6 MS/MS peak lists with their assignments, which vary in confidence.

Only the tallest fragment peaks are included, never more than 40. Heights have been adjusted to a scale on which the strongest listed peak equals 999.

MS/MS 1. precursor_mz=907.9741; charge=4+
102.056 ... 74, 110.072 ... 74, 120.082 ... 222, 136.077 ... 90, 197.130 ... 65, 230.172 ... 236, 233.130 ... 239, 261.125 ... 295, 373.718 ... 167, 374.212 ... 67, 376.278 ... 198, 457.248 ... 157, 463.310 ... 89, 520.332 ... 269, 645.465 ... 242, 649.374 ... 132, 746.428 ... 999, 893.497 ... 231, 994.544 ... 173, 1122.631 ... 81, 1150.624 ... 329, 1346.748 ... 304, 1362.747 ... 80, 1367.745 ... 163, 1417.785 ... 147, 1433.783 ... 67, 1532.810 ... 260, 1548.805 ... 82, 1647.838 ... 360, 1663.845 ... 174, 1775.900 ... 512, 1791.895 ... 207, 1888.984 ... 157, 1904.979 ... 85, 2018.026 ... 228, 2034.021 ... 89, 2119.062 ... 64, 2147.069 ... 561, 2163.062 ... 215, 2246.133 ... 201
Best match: (tmt)-FRDQFNLP(ox)VADDQLEEVPYITFPEGSK(tmt)
Posterior probability: 50%
Close rivals: (tmt)-FRDQFNIP(ox)VADDQLEEVPYITFPEGSK(tmt) (25%)
I/L variants: identical fragment masses.
Fragment assignments, assuming the first:
mz,ion
102.056,imm(E)
120.082,imm(F)
136.077,imm(Y)
197.130,int(VP)
230.172,cleaved tag
233.130,int(PY-CO)
261.125,int(PY)
373.718,y5²⁺
374.212,int(PYI)
376.278,y1
463.310,y2
520.332,y3
649.374,y4
746.428,y5
893.497,y6
994.544,y7
1122.631,a7
1150.624,b7
1362.747,b9
1367.745,y10
1433.783,b10
1548.805,b11
1663.845,b12
1791.895,b13
1904.979,b14
2034.021,b15
2163.062,b16

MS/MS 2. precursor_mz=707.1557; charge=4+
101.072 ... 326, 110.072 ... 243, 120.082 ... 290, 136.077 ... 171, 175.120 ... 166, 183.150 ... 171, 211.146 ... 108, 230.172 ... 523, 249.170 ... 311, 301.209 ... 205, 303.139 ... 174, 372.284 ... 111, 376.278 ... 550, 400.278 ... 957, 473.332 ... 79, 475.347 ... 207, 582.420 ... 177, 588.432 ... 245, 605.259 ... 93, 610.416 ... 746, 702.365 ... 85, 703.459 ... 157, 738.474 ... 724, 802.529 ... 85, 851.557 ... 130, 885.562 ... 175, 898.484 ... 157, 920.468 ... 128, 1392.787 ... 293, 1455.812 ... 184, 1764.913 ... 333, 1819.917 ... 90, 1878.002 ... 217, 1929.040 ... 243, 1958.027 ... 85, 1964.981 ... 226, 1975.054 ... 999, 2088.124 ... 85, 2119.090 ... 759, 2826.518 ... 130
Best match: (tmt)-AVPIQIPLGAEDHFQGVVDLVK(tmt) + a sodium ion in place of a proton (+21.982 Da) (site open)
Posterior probability: 90%
Close rivals: none in contention
Fragment assignments:
mz,ion
101.072,imm(Q)
110.072,imm(H)
120.082,imm(F)
183.150,int(PI-CO)
211.146,int(PI)
230.172,cleaved tag
301.209,b1
372.284,a2
376.278,y1
400.278,b2
475.347,y2
582.420,a4
588.432,y3
605.259,int(PLGAED(na))
610.416,b4
703.459,y4
738.474,b5
802.529,y5
851.557,b6
1455.812,b12
1764.913,y14
1878.002,y15
1958.027,y16-NH3
1975.054,y16
2088.124,y17

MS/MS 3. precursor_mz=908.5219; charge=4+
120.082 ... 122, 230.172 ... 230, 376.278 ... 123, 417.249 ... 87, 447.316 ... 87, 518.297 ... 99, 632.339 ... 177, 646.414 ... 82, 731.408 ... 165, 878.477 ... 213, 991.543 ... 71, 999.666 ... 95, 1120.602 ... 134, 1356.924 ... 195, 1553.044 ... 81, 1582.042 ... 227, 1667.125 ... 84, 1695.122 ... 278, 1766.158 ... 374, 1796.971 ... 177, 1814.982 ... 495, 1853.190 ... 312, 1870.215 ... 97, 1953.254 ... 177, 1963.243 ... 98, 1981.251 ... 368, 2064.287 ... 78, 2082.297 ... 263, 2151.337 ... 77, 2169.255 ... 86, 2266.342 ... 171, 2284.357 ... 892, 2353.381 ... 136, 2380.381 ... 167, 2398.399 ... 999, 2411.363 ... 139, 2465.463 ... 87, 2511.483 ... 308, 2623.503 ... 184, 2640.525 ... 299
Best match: ILK(tmt)GEK(tmt)PGAIASQTSDNLELFVNTGAAAK(tmt)
Posterior probability: 60%
Close rivals: none in contention
Fragment assignments:
mz,ion
120.082,imm(F)
230.172,cleaved tag
376.278,y1
447.316,y2
646.414,y5
2169.255,b17
2411.363,b19

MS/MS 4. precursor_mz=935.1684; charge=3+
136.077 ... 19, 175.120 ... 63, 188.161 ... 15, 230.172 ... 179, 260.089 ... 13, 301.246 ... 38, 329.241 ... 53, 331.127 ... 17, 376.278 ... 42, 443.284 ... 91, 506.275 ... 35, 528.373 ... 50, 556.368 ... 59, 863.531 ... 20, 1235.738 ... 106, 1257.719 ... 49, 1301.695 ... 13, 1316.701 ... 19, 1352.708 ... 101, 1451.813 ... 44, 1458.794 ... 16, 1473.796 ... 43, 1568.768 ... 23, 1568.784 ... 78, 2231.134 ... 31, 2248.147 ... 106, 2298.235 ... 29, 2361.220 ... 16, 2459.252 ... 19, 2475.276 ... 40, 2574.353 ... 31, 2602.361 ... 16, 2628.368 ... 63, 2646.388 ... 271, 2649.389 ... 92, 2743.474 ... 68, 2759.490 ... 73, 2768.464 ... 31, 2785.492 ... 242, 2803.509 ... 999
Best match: (tmt)-VNIPSQVTFDTDSATIK(tmt)PSFR, carrying a sodium ion in place of a proton (+21.982 Da) at an undetermined site
Posterior probability: 40%
Close rivals: none in contention
Fragment assignments:
mz,ion
175.120,y1
230.172,cleaved tag
301.246,a1
329.241,b1
443.284,b2
506.275,y4
528.373,a3
556.368,b3
863.531,y5
1235.738,y9
1352.708,b10
1451.813,y11
1568.784,b12
2231.134,y18-NH3
2248.147,y18
2298.235,b17
2361.220,y19
2475.276,y20
2803.509,precursor

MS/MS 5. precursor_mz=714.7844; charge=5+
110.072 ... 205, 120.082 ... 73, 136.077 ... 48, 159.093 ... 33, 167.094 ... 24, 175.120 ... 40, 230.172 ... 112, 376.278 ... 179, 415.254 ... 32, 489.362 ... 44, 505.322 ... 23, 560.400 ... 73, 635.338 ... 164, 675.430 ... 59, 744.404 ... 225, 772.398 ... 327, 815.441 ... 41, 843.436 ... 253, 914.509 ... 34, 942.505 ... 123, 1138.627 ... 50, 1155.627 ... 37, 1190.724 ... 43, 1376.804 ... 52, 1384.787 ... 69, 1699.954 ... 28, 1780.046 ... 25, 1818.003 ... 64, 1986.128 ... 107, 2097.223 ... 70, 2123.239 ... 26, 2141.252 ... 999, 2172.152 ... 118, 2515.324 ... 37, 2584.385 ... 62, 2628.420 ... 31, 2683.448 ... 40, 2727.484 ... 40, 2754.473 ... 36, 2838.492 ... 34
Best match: (tmt)-GQYGHAVITLEPQEPGK(tmt)GFEFIDAIK(tmt) + a calcium ion in place of two protons (+37.947 Da) (site open)
Posterior probability: 40%
Close rivals: none in contention
Fragment assignments:
mz,ion
110.072,imm(H)
120.082,imm(F)
136.077,imm(Y)
230.172,cleaved tag
376.278,y1
415.254,b2
489.362,y2
560.400,y3
635.338,b4
675.430,y4
744.404,a5
772.398,b5
815.441,a6
843.436,b6
914.509,a7
942.505,b7
1138.627,b9-H2O
1818.003,y12
2172.152,y15
2515.324,y18
2628.420,y19
2727.484,y20

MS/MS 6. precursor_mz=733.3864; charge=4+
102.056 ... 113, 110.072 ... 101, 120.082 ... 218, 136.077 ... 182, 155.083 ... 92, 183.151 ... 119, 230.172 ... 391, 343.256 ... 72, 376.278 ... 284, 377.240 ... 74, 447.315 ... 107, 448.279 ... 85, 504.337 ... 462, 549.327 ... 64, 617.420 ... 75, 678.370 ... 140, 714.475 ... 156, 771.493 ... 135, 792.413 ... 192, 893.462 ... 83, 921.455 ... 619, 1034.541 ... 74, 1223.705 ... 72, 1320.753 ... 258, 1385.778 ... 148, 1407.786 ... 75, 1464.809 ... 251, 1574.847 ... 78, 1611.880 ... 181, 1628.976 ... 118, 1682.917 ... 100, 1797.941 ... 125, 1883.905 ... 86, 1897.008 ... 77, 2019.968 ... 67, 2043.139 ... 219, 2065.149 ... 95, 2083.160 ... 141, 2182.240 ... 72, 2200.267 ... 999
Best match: no reliable match

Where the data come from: Organism(s): Cupriavidus necator H16. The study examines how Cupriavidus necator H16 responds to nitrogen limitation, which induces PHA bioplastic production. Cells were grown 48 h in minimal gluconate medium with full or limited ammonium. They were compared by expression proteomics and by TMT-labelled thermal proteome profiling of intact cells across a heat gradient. The proteins underwent trypsin digestion. These spectra were measured on Q Exactive. Fragments with a clear isotope pattern were recalculated as singly charged ions.